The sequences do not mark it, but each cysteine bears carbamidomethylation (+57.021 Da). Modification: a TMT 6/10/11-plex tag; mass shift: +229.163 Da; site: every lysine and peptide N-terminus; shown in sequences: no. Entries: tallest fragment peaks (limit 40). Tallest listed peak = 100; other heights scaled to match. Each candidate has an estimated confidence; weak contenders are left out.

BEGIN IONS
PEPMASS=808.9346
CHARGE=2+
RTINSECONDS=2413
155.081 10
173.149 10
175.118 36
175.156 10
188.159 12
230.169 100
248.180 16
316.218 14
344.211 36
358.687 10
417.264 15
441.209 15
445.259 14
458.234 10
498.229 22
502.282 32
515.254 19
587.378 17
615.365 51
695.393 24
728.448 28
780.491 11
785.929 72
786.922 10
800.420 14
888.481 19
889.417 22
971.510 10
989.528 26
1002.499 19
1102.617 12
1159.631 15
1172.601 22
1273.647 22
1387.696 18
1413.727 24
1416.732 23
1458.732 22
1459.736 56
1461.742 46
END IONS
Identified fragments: 175.118 is y1, 458.234 is y4, 515.254 is y5, 889.417 is y8, 1002.499 is y9, 1172.601 is y11, 1273.647 is y12, 344.211 is b1, 445.259 is b2, 502.282 is b3, 615.365 is b4, 728.448 is b5, 888.481 is b6, 989.528 is b7, 1102.617 is b8, 1159.631 is b9, 441.209 is y4-NH3, 498.229 is y5-NH3, 971.510 is b7-H2O, 316.218 is a1, 417.264 is a2, 800.420 is parent-NH3++, 155.081 is internal-GP, 230.169 is tag ion
Likeliest peptide: NTGIICTIGPAS[Formyl]R - 85%
Formula: C65[13C]4H118N19[15N]O22S; Monoisotopic mass: 1615.8555 Da; Mass error: -0.5 ppm; Explained intensity: 61%; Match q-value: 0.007; Source protein: Pyruvate kinase PKM (PKM, P14618); Position in protein: 44-56; Measured neutral mass: 1615.855 Da; Order not fixed by the main ion series: P10-S12

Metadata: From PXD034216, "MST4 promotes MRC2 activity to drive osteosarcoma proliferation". Source organism: Homo sapiens. Sample conditions: strain: SaOS-2; material: osteosarcoma cells; tmt mix: MST4 overexpression and empty vector control, three replicates each. The protease here was trypsin. Note that the data were acquired on Orbitrap Fusion with HCD fragmentation.